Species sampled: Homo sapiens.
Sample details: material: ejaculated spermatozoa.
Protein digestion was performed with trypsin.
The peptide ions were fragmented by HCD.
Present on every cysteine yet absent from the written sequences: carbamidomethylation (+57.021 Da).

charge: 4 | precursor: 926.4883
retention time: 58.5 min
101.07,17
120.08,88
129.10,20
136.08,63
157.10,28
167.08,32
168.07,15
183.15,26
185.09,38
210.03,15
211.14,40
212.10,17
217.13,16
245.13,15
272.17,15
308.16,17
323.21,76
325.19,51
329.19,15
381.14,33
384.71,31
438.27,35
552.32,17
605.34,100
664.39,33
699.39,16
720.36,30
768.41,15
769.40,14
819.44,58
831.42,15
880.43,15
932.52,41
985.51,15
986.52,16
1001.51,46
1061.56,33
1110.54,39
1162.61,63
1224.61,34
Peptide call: NPILNFSAQPSPLPPKPPFPGPGQYEIVDYLGPR
Match confidence: probable, 90%
Mods: none; Chemical formula: C175H260N42O47; Calculated mass: 3701.9246 Da; Error: -0.1 ppm; Cleavages seen: 16 of 33; Protein: O(6)-methylguanine-induced apoptosis 2 (STPG1, Q5TH74); Taxon: Homo sapiens; Precursor neutral mass: 3701.924 Da; Residues the ladder does not order: N1-P2, S7-Q9, P10-L13, P14-K16, P17-Q24, Y30-L31, P33-R34
Fragment ions: [(101.07, "immonium Q"), (120.08, "immonium F"), (136.08, "immonium Y"), (157.10, "internal PS-28"), (167.08, "internal PS-18"), (183.15, "internal PI-28"), (185.09, "internal PS"), (211.14, "internal PI"), (212.10, "b2"), (217.13, "internal PF-28"), (245.13, "internal PF"), (272.17, "y2"), (308.16, "b3-17"), (323.21, "internal PPK"), (325.19, "b3"), (329.19, "y3"), (438.27, "b4"), (552.32, "b5"), (605.34, "y5"), (664.39, "internal PPKPPF"), (699.39, "b6"), (720.36, "y6"), (768.41, "b7-18"), (769.40, "b7-17"), (819.44, "y7"), (932.52, "y8"), (985.51, "b9"), (986.52, "b9 iso1"), (1001.51, "y18^2+"), (1061.56, "y9"), (1162.61, "y21^2+"), (1224.61, "y10")]